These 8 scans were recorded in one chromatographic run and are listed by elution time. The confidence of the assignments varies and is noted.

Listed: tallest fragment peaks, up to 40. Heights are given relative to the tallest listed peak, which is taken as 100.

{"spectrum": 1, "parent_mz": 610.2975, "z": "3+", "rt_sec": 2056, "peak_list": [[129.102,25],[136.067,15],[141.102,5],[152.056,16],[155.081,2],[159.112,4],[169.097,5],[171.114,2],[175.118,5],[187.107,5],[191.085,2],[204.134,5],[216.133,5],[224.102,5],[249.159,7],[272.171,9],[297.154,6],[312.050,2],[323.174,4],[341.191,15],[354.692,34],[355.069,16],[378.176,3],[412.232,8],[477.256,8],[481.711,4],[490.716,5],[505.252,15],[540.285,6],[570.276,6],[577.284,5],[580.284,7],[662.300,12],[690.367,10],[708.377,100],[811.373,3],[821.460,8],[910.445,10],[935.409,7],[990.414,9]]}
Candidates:
- MSKPGS[Phospho]PGSVIPAQAHGK | likely
- MS[Phospho]KPGSPGSVIPAQAHGK | long shot
- MSKPGSPGS[Phospho]VIPAQAHGK | long shot
Peak labels for the leading candidate: y7+ at 708.377, y7++ at 354.692, y1-H2O+ at 129.102, y3+ at 341.191, int(PAQAH) at 505.252, b10-H3PO4+ at 910.445, b10-H2O+ at 990.414, y8+ at 821.460, y4+ at 412.232, int(PAQ) at 297.154, y5+ at 540.285, int(PA-CO) at 141.102, int(PA) at 169.097, y2+ at 204.134, int(SK) at 216.133, y2-NH3+ at 187.107, b9-H3PO4+ at 811.373, int(PG) at 155.081, a2+ at 191.085

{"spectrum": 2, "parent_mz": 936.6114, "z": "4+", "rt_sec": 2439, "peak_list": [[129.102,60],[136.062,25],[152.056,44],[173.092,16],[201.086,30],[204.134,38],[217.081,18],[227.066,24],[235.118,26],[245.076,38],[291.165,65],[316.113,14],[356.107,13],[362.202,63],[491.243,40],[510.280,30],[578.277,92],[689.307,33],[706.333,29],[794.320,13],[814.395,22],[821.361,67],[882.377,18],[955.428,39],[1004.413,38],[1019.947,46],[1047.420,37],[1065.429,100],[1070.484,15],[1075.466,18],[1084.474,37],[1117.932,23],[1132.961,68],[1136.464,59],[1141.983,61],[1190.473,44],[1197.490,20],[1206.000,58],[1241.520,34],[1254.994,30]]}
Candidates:
- FKPHPSNMMS[Phospho]KLS[Phospho]SEDEEEDEAEDDQSEASGK | long shot
- FKPHPSNMMS[Phospho]KLSS[Phospho]EDEEEDEAEDDQSEASGK | long shot
- FKPHPSNMMSKLS[Phospho]S[Phospho]EDEEEDEAEDDQSEASGK | long shot
Peak labels for the leading candidate: y10+ at 1065.429, y6+ at 578.277, y8+ at 821.361, y3+ at 291.165, y4+ at 362.202, y1-H2O+ at 129.102, y11+ at 1136.464, y5+ at 491.243, int(ED) at 245.076, y2+ at 204.134, b17-H3PO4++ at 1004.413, y10-H2O+ at 1047.420, y7-NH3+ at 689.307, int(EA) at 201.086, b4+ at 510.280, y7+ at 706.333, int(PH) at 235.118, int(ED-H2O) at 227.066, b18++ at 1117.932, b15-H3PO4++ at 882.377, int(SE) at 217.081, y4-NH3++ at 173.092, b9+ at 1070.484, int(DEA) at 316.113

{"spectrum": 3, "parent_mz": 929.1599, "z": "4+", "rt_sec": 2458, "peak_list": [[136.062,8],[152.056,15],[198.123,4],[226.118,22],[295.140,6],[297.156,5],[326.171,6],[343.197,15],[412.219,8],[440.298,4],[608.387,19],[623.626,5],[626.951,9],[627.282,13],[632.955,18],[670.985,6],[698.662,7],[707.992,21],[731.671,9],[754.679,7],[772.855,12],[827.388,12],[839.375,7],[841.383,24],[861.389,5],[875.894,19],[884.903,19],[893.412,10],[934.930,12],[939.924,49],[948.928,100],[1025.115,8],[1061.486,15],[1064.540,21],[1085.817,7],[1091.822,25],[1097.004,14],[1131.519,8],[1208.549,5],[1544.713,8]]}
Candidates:
- RLLGPAPEDDGGHNDHSQPQASQDQDSHTLS[Phospho]PQV | likely
Peak labels: b18++ at 948.928, b18-H2O++ at 939.924, b16++ at 841.383, int(QP) at 226.118, b10+ at 1064.540, b20+++ at 707.992, b17++ at 884.903, b17-H2O++ at 875.894, b6+ at 608.387, b18+++ at 632.955, y3+ at 343.197, b20++ at 1061.486, b21++ at 1097.004, b15++ at 772.855, b21+++ at 731.671, y4-H3PO4+ at 412.219, b22-H2O++ at 1131.519, b15+ at 1544.713, y3-NH3+ at 326.171, int(PQA) at 297.156, y11-H3PO4+ at 1208.549, y7+ at 861.389, b4+ at 440.298, int(QP-CO) at 198.123

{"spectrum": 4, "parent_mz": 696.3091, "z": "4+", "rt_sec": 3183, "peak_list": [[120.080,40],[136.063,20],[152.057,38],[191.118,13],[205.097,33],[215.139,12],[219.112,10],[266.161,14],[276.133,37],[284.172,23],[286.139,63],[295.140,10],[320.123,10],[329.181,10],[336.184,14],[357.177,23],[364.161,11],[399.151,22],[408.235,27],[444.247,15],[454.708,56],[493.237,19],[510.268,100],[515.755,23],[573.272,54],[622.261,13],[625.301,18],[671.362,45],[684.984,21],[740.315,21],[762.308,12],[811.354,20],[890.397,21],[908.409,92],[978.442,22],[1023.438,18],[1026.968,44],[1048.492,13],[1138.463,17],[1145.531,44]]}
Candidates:
- GDLAFGAPGPRPPS[Phospho]PFDDPADDPEHK | very likely
Peak labels: y4+ at 510.268, y8+ at 908.409, b3+ at 286.139, y8++ at 454.708, y19-H3PO4++ at 1026.968, immonium F at 120.080, int(AFG) at 276.133, int(FG) at 205.097, int(PGPR) at 408.235, y2+ at 284.172, b4+ at 357.177, y18-H3PO4++ at 978.442, int(DDPA) at 399.151, y6+ at 740.315, y8-H2O+ at 890.397, y7+ at 811.354, y4-NH3+ at 493.237, y9+ at 1023.438, y5+ at 625.301, y10+ at 1138.463, y2-H2O+ at 266.161, int(AF-CO) at 191.118, int(PEH) at 364.161, int(AF) at 219.112, a4+ at 329.181

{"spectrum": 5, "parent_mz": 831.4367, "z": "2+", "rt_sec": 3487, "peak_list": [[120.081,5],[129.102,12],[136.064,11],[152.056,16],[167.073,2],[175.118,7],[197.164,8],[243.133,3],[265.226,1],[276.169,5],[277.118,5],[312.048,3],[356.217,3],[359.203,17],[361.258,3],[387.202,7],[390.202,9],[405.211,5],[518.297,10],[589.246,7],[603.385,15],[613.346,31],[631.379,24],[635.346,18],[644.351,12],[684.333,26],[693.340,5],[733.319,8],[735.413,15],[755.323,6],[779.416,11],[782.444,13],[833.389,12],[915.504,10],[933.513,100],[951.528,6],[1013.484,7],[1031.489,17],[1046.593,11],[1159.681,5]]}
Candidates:
- KFELLPTPPLS[Phospho]PSR | near certain
Peak labels: y9-H3PO4+ at 933.513, b5+ at 631.379, y9+ at 1031.489, y3+ at 359.203, a5+ at 603.385, y7-H3PO4+ at 735.413, precursor-H3PO4++ at 782.444, y7+ at 833.389, y10-H3PO4+ at 1046.593, b4+ at 518.297, int(FEL) at 390.202, y9-H2O+ at 1013.484, y1+ at 175.118, b3-H2O+ at 387.202, int(FE) at 277.118, b3+ at 405.211, y11-H3PO4+ at 1159.681, immonium F at 120.081, b2+ at 276.169, int(ELL) at 356.217, int(EL) at 243.133

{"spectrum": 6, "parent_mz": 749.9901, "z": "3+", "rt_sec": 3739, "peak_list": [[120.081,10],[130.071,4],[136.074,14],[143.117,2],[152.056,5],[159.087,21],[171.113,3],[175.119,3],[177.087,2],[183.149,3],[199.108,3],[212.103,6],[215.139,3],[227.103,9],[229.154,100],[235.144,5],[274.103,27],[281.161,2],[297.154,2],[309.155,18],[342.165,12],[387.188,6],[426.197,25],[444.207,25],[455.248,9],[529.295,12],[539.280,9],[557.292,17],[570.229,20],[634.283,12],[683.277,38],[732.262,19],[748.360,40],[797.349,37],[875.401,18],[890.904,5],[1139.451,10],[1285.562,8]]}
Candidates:
- ADTKAQTDIDS[Phospho]PQNLVT[Phospho]DR | long shot
- ADT[Phospho]KAQTDIDSPQNLVT[Phospho]DR | long shot
- ADTKAQT[Phospho]DIDSPQNLVT[Phospho]DR | long shot
Peak labels for the leading candidate: y6+ at 797.349, y4+ at 570.229, y5++ at 342.165, y1+ at 175.119

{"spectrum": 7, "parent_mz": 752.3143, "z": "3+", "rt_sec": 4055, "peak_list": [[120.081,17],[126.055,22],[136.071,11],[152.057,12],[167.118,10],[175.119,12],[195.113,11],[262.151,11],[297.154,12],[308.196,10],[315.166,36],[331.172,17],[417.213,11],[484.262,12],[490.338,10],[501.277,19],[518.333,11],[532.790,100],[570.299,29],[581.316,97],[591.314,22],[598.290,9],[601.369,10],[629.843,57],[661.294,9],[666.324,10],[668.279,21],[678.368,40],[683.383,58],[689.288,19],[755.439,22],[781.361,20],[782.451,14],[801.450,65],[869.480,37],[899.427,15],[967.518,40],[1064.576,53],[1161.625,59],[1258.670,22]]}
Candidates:
- NSLLAGGDDDTMSVIS[Phospho]GIS[Phospho]SR | likely
- NSLLAGGDDDTMSVIS[Phospho]GISS[Phospho]R | long shot
Peak labels for the leading candidate: b3+ at 315.166, y6-H3PO4+ at 668.279, y7-H3PO4+ at 781.361, y5-H3PO4+ at 501.277, y3-H3PO4+ at 331.172, y1+ at 175.119, b3-H2O+ at 297.154, y2+ at 262.151

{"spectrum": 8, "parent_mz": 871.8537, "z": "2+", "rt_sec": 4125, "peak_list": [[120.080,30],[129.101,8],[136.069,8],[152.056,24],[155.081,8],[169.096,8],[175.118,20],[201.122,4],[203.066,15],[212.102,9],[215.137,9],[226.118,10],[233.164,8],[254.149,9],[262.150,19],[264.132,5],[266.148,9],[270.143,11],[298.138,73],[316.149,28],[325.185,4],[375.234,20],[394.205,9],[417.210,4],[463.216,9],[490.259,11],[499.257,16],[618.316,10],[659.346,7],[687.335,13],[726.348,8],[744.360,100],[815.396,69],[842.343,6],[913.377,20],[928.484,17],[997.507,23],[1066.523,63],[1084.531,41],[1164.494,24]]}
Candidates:
- DSLFS[Phospho]SLAGS[Phospho]QDLSR | likely
- DSLFSS[Phospho]LAGS[Phospho]QDLSR | long shot
Peak labels for the leading candidate: y7-H3PO4+ at 744.360, b3-H2O+ at 298.138, y8-H3PO4+ at 815.396, immonium F at 120.080, b3+ at 316.149, y1+ at 175.118, y3+ at 375.234, y8+ at 913.377, y2+ at 262.150, y9-H3PO4+ at 928.484, b2+ at 203.066, y6-H3PO4+ at 687.335, y4+ at 490.259, y5+ at 618.316, b4+ at 463.216, y7+ at 842.343, int(SL) at 201.122

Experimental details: The analysed material came from Homo sapiens. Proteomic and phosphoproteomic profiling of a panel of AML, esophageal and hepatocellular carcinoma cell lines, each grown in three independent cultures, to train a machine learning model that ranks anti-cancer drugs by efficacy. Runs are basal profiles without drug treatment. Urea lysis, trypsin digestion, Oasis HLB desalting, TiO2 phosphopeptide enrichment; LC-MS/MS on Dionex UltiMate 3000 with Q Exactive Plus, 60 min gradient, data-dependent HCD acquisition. Recorded for this sample: material: cancer cell line. Digestion was done with trypsin. MS used: Q Exactive Plus.